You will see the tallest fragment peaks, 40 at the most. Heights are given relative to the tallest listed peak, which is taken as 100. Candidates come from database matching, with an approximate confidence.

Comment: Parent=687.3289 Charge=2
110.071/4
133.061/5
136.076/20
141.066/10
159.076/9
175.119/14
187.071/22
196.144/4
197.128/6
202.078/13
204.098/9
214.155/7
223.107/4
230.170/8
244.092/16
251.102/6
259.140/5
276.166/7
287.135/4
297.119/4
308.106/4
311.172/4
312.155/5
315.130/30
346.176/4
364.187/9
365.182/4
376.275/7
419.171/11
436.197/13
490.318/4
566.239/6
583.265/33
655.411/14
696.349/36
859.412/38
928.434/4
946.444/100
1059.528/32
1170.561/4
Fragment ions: 175.119 y1 +R, 276.166 y2 +T, 436.197 y3 +C(+57.02), 583.265 y4 +F, 696.349 y5 +L, 859.412 y6 +Y, 946.444 y7 +S, 1059.528 y8 +L, 187.071 b2 +AD, 315.130 b3 +Q, 259.140 y2-NH3, 419.171 y3-NH3, 566.239 y4-NH3, 928.434 y7-H2O, 1170.561 y9-NH3, 297.119 b3-H2O, 159.076 a2, 287.135 a3, 223.107 int SY-CO, 244.092 int DQ, 251.102 int SY, 308.106 int FC(+57.02), 346.176 int LSY-H2O, 364.187 int LSY, 136.076 imm. Y
Putative peptide: ADQLSYLFC(+57.02)TR (99%)
Modifications: carbamidomethylation on C9
Monoisotopic mass: 1372.6445 Da
Share of listed intensity explained: 81%
Bond coverage: 9 of 10
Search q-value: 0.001

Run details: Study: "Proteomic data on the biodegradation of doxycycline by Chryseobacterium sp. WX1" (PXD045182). Sample from Chryseobacterium sp. P567. The sample: strain: WX1; material: cells; time: 24 h; medium: doxycycline degradation medium. Digestion protease: trypsin. Note that the data were acquired on Orbitrap Exploris 480 with HCD fragmentation.